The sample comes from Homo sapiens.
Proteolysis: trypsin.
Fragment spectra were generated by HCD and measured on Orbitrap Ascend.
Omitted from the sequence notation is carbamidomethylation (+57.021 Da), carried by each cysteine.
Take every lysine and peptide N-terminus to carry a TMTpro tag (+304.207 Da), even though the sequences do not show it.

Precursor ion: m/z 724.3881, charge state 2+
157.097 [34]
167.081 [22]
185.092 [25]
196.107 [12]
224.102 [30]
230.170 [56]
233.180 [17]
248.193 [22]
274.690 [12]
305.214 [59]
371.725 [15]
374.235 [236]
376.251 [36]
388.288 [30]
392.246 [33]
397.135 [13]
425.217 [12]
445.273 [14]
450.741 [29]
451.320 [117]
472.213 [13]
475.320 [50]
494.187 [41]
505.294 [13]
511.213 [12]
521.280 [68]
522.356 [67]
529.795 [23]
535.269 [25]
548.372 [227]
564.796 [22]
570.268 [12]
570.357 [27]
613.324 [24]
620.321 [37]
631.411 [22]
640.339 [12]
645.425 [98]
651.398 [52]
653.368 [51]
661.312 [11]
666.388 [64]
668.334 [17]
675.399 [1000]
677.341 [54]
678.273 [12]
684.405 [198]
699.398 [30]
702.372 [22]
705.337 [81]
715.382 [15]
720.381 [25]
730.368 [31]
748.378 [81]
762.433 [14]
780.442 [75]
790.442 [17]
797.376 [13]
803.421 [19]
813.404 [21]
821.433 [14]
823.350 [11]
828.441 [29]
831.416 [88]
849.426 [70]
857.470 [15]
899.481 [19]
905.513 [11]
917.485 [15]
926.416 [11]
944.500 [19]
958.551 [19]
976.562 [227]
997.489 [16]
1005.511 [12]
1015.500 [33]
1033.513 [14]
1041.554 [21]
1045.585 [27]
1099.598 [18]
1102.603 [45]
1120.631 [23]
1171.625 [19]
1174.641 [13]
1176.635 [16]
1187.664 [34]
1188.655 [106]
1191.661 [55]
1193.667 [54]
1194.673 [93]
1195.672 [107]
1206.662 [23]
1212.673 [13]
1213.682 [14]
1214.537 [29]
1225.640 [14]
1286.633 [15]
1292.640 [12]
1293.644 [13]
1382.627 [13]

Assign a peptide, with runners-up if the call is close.
  S(+79.97)PVEEAK - confident

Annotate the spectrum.
  675.40 precursor-H3PO4²⁺
  976.56 y6
  451.32 y1
  780.44 y4
  522.36 y2
  305.21 intact tag
  651.40 y3
  699.40 b4-H3PO4
  828.44 b5-H3PO4
  570.36 b3-H3PO4
  958.55 y6-H2O
  899.48 b6-H3PO4
  668.33 b3
  715.38 precursor-H2O²⁺
  762.43 y4-H2O
  797.38 b4
  472.21 b1
  640.34 a3
  926.42 b5

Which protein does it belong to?
Neurofilament medium polypeptide (NEFM, P07197), residues 685 to 691.

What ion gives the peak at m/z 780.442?
The peak at m/z 780.442 belongs to y4, i.e. the last 4 residues (EEAK), charge 1+.